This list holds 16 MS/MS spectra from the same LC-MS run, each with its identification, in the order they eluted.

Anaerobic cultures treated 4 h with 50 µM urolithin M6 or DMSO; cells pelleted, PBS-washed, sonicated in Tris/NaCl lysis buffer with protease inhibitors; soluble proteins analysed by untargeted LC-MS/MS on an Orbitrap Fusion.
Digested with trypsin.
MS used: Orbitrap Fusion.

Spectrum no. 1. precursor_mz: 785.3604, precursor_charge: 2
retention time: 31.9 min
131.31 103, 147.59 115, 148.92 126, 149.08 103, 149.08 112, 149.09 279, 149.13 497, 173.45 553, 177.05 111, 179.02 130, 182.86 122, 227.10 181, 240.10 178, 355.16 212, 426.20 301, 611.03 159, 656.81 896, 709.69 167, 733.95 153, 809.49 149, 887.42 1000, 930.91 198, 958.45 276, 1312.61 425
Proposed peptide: EQPEQAPSQDQAGGK
Confidence in the match: high
Modified residues: none
Theoretical neutral mass: 1568.7067 Da
Error: -0.3 ppm
Observed mass: 1568.706 Da
Stretches of unproven order: E1-Q2, E4-Q5, P7-K15
Matched peaks:
- y9, 887.42
- y13 2+, 656.81
- y13, 1312.61
- internal PEQA, 426.20
- y10, 958.45
- b3, 355.16
- internal PE, 227.10
- b2-H2O, 240.10

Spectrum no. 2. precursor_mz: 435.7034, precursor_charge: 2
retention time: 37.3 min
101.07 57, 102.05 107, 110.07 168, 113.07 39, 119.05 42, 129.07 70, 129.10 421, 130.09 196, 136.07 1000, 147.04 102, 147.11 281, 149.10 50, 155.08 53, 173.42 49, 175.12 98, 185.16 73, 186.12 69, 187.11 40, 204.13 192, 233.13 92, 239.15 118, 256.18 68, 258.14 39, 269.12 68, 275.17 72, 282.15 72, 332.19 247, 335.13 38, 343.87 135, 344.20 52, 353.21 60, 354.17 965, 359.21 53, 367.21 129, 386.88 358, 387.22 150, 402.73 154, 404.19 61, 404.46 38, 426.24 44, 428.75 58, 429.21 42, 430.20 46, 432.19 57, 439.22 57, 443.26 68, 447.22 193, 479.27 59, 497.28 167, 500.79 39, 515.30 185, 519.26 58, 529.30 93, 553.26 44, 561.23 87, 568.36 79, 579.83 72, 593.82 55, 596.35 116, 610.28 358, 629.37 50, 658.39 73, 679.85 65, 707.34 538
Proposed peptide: YPGNYEK
Confidence in the match: very high
Modified residues: none
Theoretical neutral mass: 869.3919 Da
Error: +0.4 ppm
Observed mass: 869.392 Da
Stretches of unproven order: Y5-E6
Matched peaks:
- immonium Y, 136.07
- y6 2+, 354.17
- y6, 707.34
- y1-H2O, 129.10
- y5, 610.28
- y1, 147.11
- y1-NH3, 130.09
- immonium E, 102.05
- a2, 233.13
- internal PGNYE, 561.23
- internal PGN, 269.12
- a4, 404.19
- y3, 439.22
- b4, 432.19
- internal PG, 155.08
- y4, 553.26
- y2-H2O, 258.14
- internal GNY, 335.13

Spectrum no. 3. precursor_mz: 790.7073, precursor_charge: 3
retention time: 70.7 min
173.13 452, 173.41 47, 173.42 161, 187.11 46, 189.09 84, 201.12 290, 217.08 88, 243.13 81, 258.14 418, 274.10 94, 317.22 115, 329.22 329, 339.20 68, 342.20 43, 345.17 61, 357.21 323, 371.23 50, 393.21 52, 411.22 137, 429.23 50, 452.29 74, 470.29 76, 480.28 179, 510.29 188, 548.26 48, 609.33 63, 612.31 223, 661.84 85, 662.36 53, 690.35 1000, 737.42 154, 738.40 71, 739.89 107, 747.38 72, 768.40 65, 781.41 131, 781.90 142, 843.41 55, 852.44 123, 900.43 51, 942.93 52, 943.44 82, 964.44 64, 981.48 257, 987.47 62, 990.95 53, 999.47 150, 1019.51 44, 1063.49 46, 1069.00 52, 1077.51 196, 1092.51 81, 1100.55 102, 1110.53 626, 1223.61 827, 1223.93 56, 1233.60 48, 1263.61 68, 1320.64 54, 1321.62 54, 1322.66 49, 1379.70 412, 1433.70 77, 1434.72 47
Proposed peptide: SEGVITRDEYSNDNNVDLTTK
Confidence in the match: high
Modified residues: none
Theoretical neutral mass: 2369.0983 Da
Error: +0.8 ppm
Observed mass: 2369.100 Da
Stretches of unproven order: S1-E2, T6-E9, Y10-N12, D13-K21
Matched peaks:
- y19 2+, 1077.51
- y17 2+, 999.47
- b3, 274.10
- b2, 217.08
- a2, 189.09
- y16 2+ isotope, 943.44
- b9, 987.47
- y17-NH3 2+, 990.95
- y16 2+, 942.93
- y19-NH3 2+, 1069.00
- y9, 1019.51
Probable second peptide in the scan: TVGVIEEDKEYGIK (2+), giving b2 201.12, b3 258.14, y3 317.22, b4 357.21, b5 470.29, y4 480.28, y6 737.42, b8 843.41, y7 852.44, y8 981.48, b10 1100.55, y9 1110.53, y10 1223.61, b11 1263.61, y12 1379.70

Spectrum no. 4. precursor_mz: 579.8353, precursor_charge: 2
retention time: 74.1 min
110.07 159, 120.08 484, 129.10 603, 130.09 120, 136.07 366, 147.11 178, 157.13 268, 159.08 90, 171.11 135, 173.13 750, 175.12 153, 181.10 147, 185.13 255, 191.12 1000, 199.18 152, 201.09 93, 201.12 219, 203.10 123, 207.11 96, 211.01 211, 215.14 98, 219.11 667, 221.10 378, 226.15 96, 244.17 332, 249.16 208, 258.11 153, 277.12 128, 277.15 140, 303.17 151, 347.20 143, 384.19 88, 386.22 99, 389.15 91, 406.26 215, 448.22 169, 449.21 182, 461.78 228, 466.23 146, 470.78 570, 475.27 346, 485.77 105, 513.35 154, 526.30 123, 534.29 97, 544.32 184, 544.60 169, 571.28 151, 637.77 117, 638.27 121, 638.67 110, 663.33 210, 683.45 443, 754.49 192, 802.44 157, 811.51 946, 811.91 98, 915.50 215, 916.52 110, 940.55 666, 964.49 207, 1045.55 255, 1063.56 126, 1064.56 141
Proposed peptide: AFEGAGIRLPK
Confidence in the match: very high
Modified residues: none
Theoretical neutral mass: 1157.6557 Da
Error: +0.3 ppm
Observed mass: 1157.656 Da
Stretches of unproven order: G6-I7, R8-L9
Matched peaks:
- a2, 191.12
- y8, 811.51
- b2, 219.11
- y9, 940.55
- y1-H2O, 129.10
- y9 2+, 470.78
- immonium F, 120.08
- y6, 683.45
- y2, 244.17
- y9-H2O 2+, 461.78
- b9, 915.50
- y8 2+, 406.26
- y7, 754.49
- y10 2+, 544.32
- y1, 147.11
- y4, 513.35
- internal EGA, 258.11
- internal GI, 171.11
- internal FE, 277.12
- y1-NH3, 130.09
- y2-H2O, 226.15

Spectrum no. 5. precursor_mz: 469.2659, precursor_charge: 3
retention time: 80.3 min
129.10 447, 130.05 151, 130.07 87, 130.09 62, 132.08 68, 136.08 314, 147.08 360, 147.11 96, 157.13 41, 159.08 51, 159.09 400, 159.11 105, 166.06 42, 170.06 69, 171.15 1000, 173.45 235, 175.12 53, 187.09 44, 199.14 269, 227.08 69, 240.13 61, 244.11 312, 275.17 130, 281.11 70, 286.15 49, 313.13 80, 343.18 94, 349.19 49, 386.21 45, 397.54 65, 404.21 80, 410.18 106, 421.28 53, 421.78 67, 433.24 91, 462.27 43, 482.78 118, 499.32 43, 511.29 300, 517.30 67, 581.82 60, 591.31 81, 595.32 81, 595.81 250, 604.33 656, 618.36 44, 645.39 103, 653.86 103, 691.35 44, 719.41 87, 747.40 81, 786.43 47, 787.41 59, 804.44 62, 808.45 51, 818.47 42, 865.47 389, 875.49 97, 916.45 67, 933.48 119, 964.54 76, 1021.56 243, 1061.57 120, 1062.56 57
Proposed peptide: VVWGVGYKIEKQ
Confidence in the match: very high
Modified residues: none
Theoretical neutral mass: 1404.7765 Da
Error: -0.5 ppm
Observed mass: 1404.776 Da
Stretches of unproven order: none
Matched peaks:
- a2, 171.15
- y10 2+, 604.33
- immonium W, 159.09
- y7, 865.47
- y1, 147.08
- immonium Y, 136.08
- internal WG, 244.11
- y9 2+, 511.29
- b2, 199.14
- y10-NH3 2+, 595.81
- y9, 1021.56
- y1-NH3, 130.05
- y2, 275.17
- y8 2+, 482.78
- y11 2+, 653.86
- y5, 645.39
- internal VWG, 343.18
- y7 2+, 433.24
- y10-H2O 2+, 595.32
- y3, 404.21
- y8, 964.54
- y4, 517.30
- y6, 808.45
- internal GYK, 349.19
- internal VW, 286.15
- y3-H2O, 386.21
- internal GYKI, 462.27

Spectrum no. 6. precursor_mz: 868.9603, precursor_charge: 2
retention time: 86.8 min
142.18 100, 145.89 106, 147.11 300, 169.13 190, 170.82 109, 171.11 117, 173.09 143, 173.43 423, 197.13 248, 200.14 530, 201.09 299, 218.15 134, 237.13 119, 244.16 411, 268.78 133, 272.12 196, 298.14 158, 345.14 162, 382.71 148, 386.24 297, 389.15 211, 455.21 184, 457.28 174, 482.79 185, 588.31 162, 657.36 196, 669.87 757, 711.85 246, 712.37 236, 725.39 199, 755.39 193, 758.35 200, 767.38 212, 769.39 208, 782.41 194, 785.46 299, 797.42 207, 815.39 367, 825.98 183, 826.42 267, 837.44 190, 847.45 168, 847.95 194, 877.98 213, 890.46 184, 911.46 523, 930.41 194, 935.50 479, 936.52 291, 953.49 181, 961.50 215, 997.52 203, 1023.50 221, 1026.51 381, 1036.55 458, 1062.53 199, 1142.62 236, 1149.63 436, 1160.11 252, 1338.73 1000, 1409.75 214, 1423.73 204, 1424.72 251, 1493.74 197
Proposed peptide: AKNC[+58.0055]IITPHISWAPK
Confidence in the match: high
Observed mass: 1735.906 Da
Matched peaks:
- b2, 200.14
- y8, 935.50
- y9, 1036.55
- y10, 1149.63
- y2, 244.16
- y1, 147.11
- b12 2+, 711.85
- y12 2+, 712.37
- y13 2+, 769.39
- y12, 1423.73
- b13, 1493.74
- y5, 588.31

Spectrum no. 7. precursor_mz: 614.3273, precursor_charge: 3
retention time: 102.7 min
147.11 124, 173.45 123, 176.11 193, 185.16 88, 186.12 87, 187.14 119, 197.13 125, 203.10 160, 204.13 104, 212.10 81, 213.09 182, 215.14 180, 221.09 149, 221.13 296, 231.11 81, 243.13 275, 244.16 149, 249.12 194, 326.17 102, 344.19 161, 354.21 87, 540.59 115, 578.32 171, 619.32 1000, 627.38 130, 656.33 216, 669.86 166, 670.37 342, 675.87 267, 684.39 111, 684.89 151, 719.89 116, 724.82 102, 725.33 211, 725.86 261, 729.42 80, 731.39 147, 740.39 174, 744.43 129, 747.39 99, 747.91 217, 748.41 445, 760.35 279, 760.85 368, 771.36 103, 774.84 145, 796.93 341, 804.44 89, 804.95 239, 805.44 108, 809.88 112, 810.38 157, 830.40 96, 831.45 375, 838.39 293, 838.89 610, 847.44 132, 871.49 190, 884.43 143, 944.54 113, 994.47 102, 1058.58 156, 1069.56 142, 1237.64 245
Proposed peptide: FTLEIPAGKLDAPDEPK
Confidence in the match: very high
Modified residues: none
Theoretical neutral mass: 1839.9618 Da
Error: -1.0 ppm
Observed mass: 1839.960 Da
Stretches of unproven order: P6-A7, G8-K9, A12-E15
Matched peaks:
- y12 2+, 619.32
- y15 2+, 796.93
- a2, 221.13
- y13 2+, 675.87
- y12, 1237.64
- y6, 656.33
- b2, 249.12
- y14 2+, 740.39
- y2, 244.16
- y14-H2O 2+, 731.39
- y8, 884.43
- y10, 1069.56
- y16 2+, 847.44
- y1, 147.11
- y7, 771.36
- internal PAGK, 354.21
- b2-H2O, 231.11

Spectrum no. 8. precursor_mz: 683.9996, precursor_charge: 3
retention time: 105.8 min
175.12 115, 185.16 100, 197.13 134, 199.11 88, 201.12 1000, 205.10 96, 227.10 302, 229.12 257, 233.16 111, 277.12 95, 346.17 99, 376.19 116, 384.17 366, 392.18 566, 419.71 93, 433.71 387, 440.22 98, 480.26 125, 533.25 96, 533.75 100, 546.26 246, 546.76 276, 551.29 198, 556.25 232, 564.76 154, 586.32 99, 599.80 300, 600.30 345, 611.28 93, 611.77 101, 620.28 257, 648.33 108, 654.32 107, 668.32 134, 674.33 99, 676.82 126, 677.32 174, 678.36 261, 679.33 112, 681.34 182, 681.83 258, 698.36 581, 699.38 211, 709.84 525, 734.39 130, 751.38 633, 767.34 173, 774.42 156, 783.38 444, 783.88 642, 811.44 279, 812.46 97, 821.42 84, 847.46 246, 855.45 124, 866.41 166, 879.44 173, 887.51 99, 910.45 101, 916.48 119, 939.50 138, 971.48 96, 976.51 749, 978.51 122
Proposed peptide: TRADHADVMNQLFAAYAR
Confidence in the match: high
Modified residues: none
Theoretical neutral mass: 2048.9850 Da
Error: -3.9 ppm
Observed mass: 2048.977 Da
Stretches of unproven order: T1-D7, M9-N10, A15-A17
Matched peaks:
- y6, 698.36
- b8 2+, 433.71
- b7 2+, 384.17
- y7, 811.44
- b11 2+, 620.28
- b10 2+, 556.25
- y5, 551.29
- y6-NH3, 681.34
- b12 2+ isotope, 677.32
- b7, 767.34
- b8, 866.41
- y8, 939.50
- b12-NH3 2+, 668.32
- b12 2+, 676.82
- y4, 480.26
- y1, 175.12
- b11-NH3 2+, 611.77
- b11-H2O 2+, 611.28

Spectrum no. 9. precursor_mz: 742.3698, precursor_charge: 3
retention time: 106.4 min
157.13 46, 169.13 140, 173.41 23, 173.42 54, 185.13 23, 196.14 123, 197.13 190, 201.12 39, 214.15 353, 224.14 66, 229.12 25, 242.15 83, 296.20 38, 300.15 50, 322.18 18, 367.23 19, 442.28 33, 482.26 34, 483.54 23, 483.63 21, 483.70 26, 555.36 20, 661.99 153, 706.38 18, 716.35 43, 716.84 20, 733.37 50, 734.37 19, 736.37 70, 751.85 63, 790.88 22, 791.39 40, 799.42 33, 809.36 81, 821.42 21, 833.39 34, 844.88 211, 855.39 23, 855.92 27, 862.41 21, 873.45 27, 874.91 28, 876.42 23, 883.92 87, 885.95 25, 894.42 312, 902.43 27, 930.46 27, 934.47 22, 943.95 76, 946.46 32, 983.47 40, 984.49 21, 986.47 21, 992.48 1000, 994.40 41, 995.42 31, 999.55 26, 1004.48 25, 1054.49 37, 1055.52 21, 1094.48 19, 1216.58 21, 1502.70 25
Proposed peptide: QIPVVADAYVDREFGTGC[+58.0055]VK
Confidence in the match: high
Observed mass: 2224.088 Da
Matched peaks:
- y18 2+, 992.48
- a2, 214.15
- y16 2+, 894.42
- y15 2+, 844.88
- internal PV, 197.13
- y18 3+, 661.99
- internal PV-CO, 169.13
- b2, 242.15
- y14 2+, 809.36
- y17 2+, 943.95
- precursor-H2O 3+, 736.37
- b2-H2O, 224.14
- y13 2+, 751.85
- y18-H2O 2+, 983.47
- internal PVV, 296.20
- y9, 1054.49
- internal PVVAD, 482.26
- y13, 1502.70
- internal PVVA, 367.23
- b3-NH3, 322.18
- b7-NH3, 706.38

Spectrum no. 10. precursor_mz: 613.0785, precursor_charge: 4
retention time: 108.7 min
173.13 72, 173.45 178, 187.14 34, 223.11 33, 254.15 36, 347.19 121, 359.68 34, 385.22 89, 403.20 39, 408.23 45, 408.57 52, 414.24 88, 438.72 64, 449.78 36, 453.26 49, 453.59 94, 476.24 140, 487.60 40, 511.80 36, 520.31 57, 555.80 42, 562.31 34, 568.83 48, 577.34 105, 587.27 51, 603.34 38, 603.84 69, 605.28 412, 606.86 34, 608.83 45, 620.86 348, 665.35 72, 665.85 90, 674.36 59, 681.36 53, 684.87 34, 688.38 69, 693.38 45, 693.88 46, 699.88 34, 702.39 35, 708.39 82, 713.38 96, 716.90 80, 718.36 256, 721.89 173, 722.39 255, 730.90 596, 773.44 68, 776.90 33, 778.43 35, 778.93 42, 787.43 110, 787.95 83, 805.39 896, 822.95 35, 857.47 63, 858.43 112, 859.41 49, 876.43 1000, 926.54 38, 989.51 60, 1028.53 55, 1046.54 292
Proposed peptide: RIDKINSVLNSYGIASIEEAEK
Confidence in the match: very high
Modified residues: none
Theoretical neutral mass: 2448.2860 Da
Error: -0.5 ppm
Observed mass: 2448.285 Da
Stretches of unproven order: R1-D3, K4-S7, A20-K22
Matched peaks:
- y8, 876.43
- y7, 805.39
- b13 2+, 730.90
- y5, 605.28
- b11 2+, 620.86
- y10, 1046.54
- y6, 718.36
- b13-NH3 2+, 722.39
- b13-H2O 2+, 721.89
- y4, 476.24
- y3, 347.19
- y8-H2O, 858.43
- b14 2+, 787.43
- b10 2+, 577.34
- b3, 385.22
- b7 2+, 414.24
- y8 2+, 438.72
- b16-H2O 2+, 857.47
- y9, 989.51
- b9 2+, 520.31
- y10-H2O, 1028.53
- y5-H2O, 587.27
- y8-NH3, 859.41
- b10-NH3 2+, 568.83
- b12-NH3 2+, 693.88
- b12-H2O 2+, 693.38
- b14-NH3 2+, 778.93
- b13 3+, 487.60
- y7 2+, 403.20
- b8, 926.54
- b9-NH3 2+, 511.80
- b14-H2O 2+, 778.43
- b12 2+, 702.39
- y6 2+, 359.68

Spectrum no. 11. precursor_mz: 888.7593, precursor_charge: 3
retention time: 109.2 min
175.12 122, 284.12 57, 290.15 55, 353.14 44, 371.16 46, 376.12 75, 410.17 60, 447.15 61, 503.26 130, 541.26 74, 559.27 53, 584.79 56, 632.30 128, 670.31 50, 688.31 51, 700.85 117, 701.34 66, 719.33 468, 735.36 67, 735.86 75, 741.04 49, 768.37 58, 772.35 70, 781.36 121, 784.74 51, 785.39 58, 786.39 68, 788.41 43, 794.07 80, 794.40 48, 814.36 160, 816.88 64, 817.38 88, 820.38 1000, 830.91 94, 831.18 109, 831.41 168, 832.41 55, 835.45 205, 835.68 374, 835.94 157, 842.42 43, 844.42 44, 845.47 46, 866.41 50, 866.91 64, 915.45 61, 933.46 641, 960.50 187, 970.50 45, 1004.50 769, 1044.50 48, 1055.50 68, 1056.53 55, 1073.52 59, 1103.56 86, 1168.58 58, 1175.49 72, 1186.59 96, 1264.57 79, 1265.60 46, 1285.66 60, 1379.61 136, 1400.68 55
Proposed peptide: EGTTGLEEKQLVDC[+58.0055]VAITSENVDR
Confidence in the match: high
Observed mass: 2663.256 Da
Matched peaks:
- y7, 820.38
- y9, 1004.50
- y8, 933.46
- y6, 719.33
- y12, 1379.61
- y4, 503.26
- y5, 632.30
- y1, 175.12
- b14 2+, 781.36
- b13 2+, 700.85
- b11, 1186.59
- y10, 1103.56
- y11, 1264.57
- internal VDC[+58.0055], 376.12
- b6-H2O, 541.26
- b14-H2O 2+, 772.35
- b10-H2O, 1055.50
- b16 2+ isotope, 866.91
- y8-H2O, 915.45
- internal DC[+58.0055]VA, 447.15
- b12, 1285.66
- b10, 1073.52
- b11-H2O, 1168.58
- b11-H2O 2+, 584.79
- b13, 1400.68
- y2, 290.15
- b6, 559.27
- b7, 688.31
- b16 2+, 866.41
- b7-H2O, 670.31
- y18-H2O 2+, 1044.50
- b4-H2O, 371.16

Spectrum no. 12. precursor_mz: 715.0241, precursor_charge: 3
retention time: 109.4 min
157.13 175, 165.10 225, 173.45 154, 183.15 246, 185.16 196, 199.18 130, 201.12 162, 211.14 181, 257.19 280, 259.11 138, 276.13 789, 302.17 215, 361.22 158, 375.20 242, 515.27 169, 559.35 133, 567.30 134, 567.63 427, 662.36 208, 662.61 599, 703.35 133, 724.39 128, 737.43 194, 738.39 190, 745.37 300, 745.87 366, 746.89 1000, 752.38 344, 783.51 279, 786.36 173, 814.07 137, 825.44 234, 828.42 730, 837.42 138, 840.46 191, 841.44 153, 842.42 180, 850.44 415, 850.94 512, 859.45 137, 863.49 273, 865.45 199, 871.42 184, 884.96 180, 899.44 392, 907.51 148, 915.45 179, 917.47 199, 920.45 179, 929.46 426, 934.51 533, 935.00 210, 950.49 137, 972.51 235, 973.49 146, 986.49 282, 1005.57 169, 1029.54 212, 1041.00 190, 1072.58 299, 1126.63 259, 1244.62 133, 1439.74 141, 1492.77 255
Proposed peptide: GFRDYLFSQGFTEIHTPK
Confidence in the match: high
Modified residues: none
Theoretical neutral mass: 2142.0534 Da
Error: -1.4 ppm
Observed mass: 2142.050 Da
Stretches of unproven order: G1-L6, E13-K18
Matched peaks:
- b7, 899.44
- b6, 752.38
- b8, 986.49
- y8, 972.51
- y7, 825.44
- y9, 1029.54
- y9 2+, 515.27
- y11, 1244.62
- y6, 724.39

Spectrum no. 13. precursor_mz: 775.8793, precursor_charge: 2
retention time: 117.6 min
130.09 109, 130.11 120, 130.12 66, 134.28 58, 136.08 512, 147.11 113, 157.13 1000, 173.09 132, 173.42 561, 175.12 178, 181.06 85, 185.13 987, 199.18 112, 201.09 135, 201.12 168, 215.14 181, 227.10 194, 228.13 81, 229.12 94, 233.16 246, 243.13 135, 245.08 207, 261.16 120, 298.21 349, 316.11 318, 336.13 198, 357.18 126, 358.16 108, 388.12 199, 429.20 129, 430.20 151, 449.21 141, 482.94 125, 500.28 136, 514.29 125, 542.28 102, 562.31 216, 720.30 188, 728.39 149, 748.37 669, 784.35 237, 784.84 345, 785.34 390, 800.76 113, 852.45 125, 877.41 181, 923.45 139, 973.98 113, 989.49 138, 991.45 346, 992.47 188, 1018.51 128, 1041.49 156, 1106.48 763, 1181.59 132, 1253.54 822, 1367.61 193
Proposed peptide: ALLFDNEGELIC[+58.0055]R
Confidence in the match: high
Observed mass: 1549.744 Da
Matched peaks:
- a2, 157.13
- b2, 185.13
- y10, 1253.54
- y9, 1106.48
- y6, 748.37
- b3, 298.21
- y8, 991.45
- internal EGE, 316.11
- internal LF-CO, 233.16
- y4, 562.31
- y2, 336.13
- y7, 877.41
- internal EL-CO, 215.14
- y1, 175.12
- y7-H2O 2+, 430.20
- y3, 449.21
- internal EL, 243.13
- internal EGEL, 429.20
- internal LF, 261.16

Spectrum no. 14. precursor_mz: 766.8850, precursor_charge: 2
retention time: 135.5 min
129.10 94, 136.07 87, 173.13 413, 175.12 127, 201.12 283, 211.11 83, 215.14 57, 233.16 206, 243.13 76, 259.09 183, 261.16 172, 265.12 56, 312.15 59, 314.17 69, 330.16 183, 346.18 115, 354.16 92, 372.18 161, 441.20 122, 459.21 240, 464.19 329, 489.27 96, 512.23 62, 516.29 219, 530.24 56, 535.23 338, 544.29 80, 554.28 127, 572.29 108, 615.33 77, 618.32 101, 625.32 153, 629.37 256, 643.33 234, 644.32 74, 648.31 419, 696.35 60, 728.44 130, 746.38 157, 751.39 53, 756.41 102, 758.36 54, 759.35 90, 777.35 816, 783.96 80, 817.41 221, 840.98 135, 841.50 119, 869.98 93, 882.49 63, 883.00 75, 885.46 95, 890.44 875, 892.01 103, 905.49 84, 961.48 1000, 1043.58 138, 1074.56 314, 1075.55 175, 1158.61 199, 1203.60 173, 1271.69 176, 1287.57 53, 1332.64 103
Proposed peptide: SLEELAIELAC[+58.0055]QR
Confidence in the match: high
Observed mass: 1531.755 Da
Matched peaks:
- y8, 961.48
- y7, 890.44
- y6, 777.35
- y5, 648.31
- a2, 173.13
- y4, 535.23
- y3, 464.19
- y9, 1074.56
- b2, 201.12
- b4, 459.21
- b6, 643.33
- internal EE, 259.09
- b3, 330.16
- y10, 1203.60
- internal LEE, 372.18
- b6-H2O, 625.32
- b5-H2O, 554.28
- y1, 175.12
- b4-H2O, 441.20
- b5, 572.29
- y11, 1332.64
- b7, 756.41
- b8, 885.46
- internal LEE-H2O, 354.16
- y6-H2O, 759.35
- a6, 615.33
- internal LE, 243.13
- internal ELA, 314.17
- b3-H2O, 312.15
- internal LE-CO, 215.14
Probable second peptide in the scan: IFLDSDLVIGIGNR (2+), giving b2 261.16, y3 346.18, b4 489.27, y5 516.29, y6 629.37, y7 728.44, y10 1043.58, y11 1158.61, y12 1271.69

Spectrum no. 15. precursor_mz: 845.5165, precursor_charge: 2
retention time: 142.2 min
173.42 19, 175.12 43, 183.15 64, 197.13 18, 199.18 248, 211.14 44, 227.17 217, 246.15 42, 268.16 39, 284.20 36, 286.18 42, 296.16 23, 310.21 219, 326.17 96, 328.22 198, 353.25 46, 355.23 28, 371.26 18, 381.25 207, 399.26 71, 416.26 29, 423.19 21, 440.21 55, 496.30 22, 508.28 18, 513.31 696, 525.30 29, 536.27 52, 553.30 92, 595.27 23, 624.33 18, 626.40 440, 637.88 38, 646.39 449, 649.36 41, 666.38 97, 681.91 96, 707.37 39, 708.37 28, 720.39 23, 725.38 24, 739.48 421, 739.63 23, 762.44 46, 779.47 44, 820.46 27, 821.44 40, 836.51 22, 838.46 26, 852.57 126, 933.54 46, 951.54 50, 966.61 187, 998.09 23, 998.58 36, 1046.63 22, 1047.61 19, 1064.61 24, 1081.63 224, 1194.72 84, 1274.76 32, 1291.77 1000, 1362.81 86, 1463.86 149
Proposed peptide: LITAPLDNLILPGIAR
Confidence in the match: very high
Modified residues: none
Theoretical neutral mass: 1689.0189 Da
Error: -0.3 ppm
Observed mass: 1689.018 Da
Stretches of unproven order: G13-I14
Matched peaks:
- y12, 1291.77
- y5, 513.31
- y12 2+, 646.39
- y6, 626.40
- y7, 739.48
- a2, 199.18
- y10, 1081.63
- b3-H2O, 310.21
- b2, 227.17
- b4-H2O, 381.25
- b3, 328.22
- y9, 966.61
- y14, 1463.86
- y8, 852.57
- internal PLDNLI, 666.38
- y13 2+, 681.91
- internal PLD, 326.17
- internal PLDNL, 553.30
- y13, 1362.81
- y11, 1194.72
- b4, 399.26
- internal PL-CO, 183.15
- internal PLDN, 440.21
- b9-H2O, 933.54
- internal PL, 211.14
- y1, 175.12
- y2, 246.15
- internal ITA, 286.18
- b8-NH3, 821.44
- internal LPG, 268.16
- y12-NH3 2+, 637.88
- b12, 1274.76
- y4, 416.26
- b8-H2O, 820.46
- b8, 838.46
- y10-NH3, 1064.61
- precursor-H2O 2+, 836.51
- b10-H2O, 1046.63
- b10-NH3, 1047.61
- a4, 371.26

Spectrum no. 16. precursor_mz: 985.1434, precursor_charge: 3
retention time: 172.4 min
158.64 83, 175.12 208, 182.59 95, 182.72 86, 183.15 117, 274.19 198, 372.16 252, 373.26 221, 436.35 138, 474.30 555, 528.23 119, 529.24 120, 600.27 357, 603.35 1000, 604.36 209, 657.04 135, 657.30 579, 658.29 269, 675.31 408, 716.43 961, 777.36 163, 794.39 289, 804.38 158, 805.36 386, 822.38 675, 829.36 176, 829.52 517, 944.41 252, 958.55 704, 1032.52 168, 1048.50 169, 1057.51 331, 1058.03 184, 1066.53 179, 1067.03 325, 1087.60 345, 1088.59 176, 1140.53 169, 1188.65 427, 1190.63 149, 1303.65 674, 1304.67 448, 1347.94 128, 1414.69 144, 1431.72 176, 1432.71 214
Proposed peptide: EFGGVNAFPIC[+58.0055]LDTQDTEEIIETVVR
Confidence in the match: high
Observed mass: 2952.408 Da
Matched peaks:
- y5, 603.35
- y6, 716.43
- y8, 958.55
- b8, 822.38
- b7-H2O, 657.30
- y4, 474.30
- y7, 829.52
- y10, 1188.65
- b7, 675.31
- b8-NH3, 805.36
- internal PIC[+58.0055]LD, 600.27
- y9, 1087.60
- y18-H2O 2+, 1057.51
- y18 2+ isotope, 1067.03
- a8, 794.39
- b7-NH3, 658.29
- internal PIC[+58.0055], 372.16
- y3, 373.26
- y1, 175.12
- y2, 274.19
- y18 2+, 1066.53
- y12, 1431.72
- b10, 1032.52
- b8-H2O, 804.38
- y12-NH3, 1414.69